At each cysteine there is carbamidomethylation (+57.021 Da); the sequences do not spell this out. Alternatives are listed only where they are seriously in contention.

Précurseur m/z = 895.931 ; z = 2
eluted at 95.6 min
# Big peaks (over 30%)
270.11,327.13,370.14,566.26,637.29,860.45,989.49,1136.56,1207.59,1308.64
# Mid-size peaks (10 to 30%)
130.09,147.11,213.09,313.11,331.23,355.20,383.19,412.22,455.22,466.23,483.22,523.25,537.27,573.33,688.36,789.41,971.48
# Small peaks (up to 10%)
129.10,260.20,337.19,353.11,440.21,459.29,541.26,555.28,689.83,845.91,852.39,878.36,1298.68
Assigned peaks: [(147.11, "y1"), (260.20, "y2"), (331.23, "y3"), (459.29, "y4"), (573.33, "y5"), (688.36, "y6"), (789.41, "y7"), (860.45, "y8"), (989.49, "y9"), (1136.56, "y10"), (1207.59, "y11"), (1308.64, "y12"), (845.91, "y16++"), (313.11, "b3"), (370.14, "b4"), (483.22, "b5"), (129.10, "y1-H2O"), (130.09, "y1-NH3"), (971.48, "y9-H2O"), (566.26, "b6-H2O"), (637.29, "b7-H2O"), (455.22, "a5"), (213.09, "PD internal"), (270.11, "PDG internal"), (383.19, "PDGL internal"), (555.28, "PDGLTA internal")]
Candidate: [Carbamyl]-GPDGLTAFEATDNQAIK
Confidence: 90%
PTMs: carbamylation on the N-terminus; Molecular formula: C76H119N21O29; Matched intensity: 80%; Cleavages seen: 15 of 16; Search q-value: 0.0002; From protein: Myotrophin (MTPN, P58546); Organism: Homo sapiens; Stretches of unproven order: P2-D3

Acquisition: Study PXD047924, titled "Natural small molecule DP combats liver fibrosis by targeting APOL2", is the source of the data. Sample species: Homo sapiens. Sample conditions: strain: LX-2; material: hepatic stellate cells (live-cell labeling); comparison: 10 µM DP-PT probe versus no-probe control. Protease: trypsin. Instrument = Q Exactive; fragmentation = HCD.